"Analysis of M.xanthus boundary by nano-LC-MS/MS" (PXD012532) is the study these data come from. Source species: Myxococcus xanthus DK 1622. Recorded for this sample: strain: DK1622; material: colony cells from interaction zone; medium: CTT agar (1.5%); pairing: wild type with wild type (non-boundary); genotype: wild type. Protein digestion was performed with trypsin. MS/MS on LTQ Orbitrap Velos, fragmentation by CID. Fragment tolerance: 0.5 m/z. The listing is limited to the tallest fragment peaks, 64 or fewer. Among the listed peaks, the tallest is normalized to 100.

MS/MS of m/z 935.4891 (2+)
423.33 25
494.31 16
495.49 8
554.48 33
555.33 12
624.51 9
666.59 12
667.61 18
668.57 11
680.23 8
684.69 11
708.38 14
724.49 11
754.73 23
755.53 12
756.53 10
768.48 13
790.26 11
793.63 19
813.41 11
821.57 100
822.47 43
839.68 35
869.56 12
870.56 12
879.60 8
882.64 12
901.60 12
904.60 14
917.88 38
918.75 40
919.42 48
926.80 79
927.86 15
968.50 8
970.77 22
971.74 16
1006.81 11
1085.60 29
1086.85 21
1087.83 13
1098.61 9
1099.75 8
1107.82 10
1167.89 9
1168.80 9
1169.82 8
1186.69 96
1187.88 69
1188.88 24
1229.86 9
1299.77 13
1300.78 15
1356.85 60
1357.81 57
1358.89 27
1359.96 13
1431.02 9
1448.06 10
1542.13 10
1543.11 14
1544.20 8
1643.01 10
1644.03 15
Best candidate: QVTGQGLTDTDFLAYLK - confident
Modifications: none
Molecular formula: C84H132N20O28
Precursor error: +6.2 ppm
Bond coverage: 10 of 16
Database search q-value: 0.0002
Stretches of unproven order: Q1-V2, T3-Q5, F12-L13, Y15-K17
Assigned peaks: 423.33 y3+ | 494.31 y4+ | 554.48 b6-NH3+ | 555.33 b6-NH3+ iso1 | 666.59 b7-H2O+ | 667.61 b7-NH3+ | 684.69 b7+ | 754.73 y6+ | 755.53 y6+ iso1 | 768.48 b8-NH3+ | 869.56 y7+ | 882.64 b9-H2O+ | 926.80 parent-H2O++ | 970.77 y8+ | 971.74 y8+ iso1 | 1085.60 y9+ | 1098.61 b11-H2O+ | 1186.69 y10+ | 1187.88 y10+ iso1 | 1299.77 y11+ | 1356.85 y12+ | 1357.81 y12+ iso1 | 1643.01 y15+